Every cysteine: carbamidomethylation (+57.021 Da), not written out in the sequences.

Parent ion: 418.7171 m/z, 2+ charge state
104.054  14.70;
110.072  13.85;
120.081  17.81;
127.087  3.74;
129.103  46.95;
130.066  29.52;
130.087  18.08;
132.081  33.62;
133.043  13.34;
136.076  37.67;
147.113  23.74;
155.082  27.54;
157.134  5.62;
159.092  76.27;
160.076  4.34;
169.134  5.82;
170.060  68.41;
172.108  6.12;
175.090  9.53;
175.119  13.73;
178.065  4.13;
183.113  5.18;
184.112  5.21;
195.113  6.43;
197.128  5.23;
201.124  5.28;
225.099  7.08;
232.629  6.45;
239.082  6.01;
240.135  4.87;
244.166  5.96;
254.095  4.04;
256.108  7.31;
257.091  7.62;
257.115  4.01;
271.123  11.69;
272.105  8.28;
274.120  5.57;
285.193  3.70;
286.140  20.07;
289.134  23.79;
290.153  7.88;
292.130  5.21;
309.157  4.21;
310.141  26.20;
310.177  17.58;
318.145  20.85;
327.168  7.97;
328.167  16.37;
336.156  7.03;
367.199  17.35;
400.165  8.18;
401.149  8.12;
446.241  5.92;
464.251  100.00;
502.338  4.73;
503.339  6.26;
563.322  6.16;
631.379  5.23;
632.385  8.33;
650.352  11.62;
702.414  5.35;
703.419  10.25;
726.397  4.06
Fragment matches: 147.11 y1, 310.18 y2, 367.20 y3, 464.25 y4, 232.63 y4++, 563.32 y5, 650.35 y6, 274.12 b2, 129.10 y1-H2O, 130.09 y1-NH3, 446.24 y4-H2O, 256.11 b2-H2O, 318.15 internal PGY, 136.08 imm Y, 159.09 imm W
Top hit: WSVPGYK [confident]
PTMs: none; Formula: C41H57N9O10; Error: -3.8 ppm; Bonds covered: 6 of 6; Source protein: ATP synthase subunit d, mitochondrial (atp7, Q7SI16); Measured neutral mass: 835.420 Da; Order not shown by the fragments: none

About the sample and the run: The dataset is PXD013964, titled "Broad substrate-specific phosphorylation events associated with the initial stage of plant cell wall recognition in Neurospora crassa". Species: Neurospora crassa. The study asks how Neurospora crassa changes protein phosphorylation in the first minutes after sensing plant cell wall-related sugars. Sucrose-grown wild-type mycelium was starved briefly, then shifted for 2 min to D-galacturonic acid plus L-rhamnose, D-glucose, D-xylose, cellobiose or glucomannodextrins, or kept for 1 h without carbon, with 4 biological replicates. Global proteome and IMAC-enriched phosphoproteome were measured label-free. The protease here was trypsin. Measured on Q Exactive.